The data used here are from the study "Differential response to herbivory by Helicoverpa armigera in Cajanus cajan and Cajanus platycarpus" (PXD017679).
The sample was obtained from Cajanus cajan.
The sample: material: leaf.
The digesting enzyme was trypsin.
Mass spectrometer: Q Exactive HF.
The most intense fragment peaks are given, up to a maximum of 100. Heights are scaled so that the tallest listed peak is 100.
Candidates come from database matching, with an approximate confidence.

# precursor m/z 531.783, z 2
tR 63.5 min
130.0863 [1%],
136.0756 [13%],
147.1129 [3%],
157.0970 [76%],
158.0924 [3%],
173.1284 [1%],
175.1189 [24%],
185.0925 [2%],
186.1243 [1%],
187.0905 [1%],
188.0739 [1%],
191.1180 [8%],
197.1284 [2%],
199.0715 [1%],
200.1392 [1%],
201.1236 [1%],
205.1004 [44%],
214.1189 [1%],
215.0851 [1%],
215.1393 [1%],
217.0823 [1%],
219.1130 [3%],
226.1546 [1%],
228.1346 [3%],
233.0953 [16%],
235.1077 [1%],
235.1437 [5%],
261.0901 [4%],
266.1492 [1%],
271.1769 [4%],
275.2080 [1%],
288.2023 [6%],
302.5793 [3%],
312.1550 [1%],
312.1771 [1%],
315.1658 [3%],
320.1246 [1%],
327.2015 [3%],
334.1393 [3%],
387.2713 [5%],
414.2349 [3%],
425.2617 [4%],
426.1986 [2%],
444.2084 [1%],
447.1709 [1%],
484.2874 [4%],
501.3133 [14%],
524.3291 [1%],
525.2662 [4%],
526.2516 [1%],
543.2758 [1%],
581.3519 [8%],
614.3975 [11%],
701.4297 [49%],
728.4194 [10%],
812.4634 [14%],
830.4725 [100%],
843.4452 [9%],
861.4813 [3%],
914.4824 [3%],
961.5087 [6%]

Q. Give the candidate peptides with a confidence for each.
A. TMESLNVLR [99%]

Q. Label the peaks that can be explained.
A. y7 830.4725 | y6 701.4297 | a2 205.1004 | y1 175.1189 | b2 233.0953 | y4 501.3133 | y7-H2O 812.4634 | y5 614.3975 | y8 961.5087 | y2 288.2023 | y3 387.2713 | y2-NH3 271.1769 | y4-NH3 484.2874 | int. ME 261.0901 | a3 334.1393 | y1-NH3 158.0924 | int. SLN 315.1658 | int. LN 228.1346 | int. SLNV 414.2349 | int. LNV 327.2015 | int. ES-H2O 199.0715 | int. ESLN 444.2084 | int. LN-CO 200.1392 | int. SL 201.1236 | int. NV-CO 186.1243 | int. ES 217.0823 | int. SL-CO 173.1284 | b2-H2O 215.0851 | int. NV 214.1189